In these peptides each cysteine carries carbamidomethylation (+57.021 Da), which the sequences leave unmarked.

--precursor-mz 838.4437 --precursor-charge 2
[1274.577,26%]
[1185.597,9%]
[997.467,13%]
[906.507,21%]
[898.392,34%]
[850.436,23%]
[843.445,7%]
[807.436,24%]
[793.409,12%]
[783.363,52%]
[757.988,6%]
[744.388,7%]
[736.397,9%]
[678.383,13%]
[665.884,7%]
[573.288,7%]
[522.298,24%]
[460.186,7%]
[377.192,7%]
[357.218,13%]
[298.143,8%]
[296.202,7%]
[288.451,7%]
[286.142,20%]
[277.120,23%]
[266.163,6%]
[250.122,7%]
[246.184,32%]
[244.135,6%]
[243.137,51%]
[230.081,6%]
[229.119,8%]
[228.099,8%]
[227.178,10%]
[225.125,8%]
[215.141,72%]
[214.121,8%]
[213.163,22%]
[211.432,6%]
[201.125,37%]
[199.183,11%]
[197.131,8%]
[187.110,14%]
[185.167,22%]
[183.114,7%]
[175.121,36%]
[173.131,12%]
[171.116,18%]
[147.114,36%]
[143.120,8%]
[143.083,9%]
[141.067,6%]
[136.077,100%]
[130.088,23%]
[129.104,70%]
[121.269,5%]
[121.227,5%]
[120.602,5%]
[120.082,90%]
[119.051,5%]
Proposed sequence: no reliable match

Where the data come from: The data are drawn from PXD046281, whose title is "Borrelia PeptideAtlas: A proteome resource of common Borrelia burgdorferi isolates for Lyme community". Taxonomy: Borreliella burgdorferi. Sample details: strain: B31; time: stationary phase; method: Q Exactive.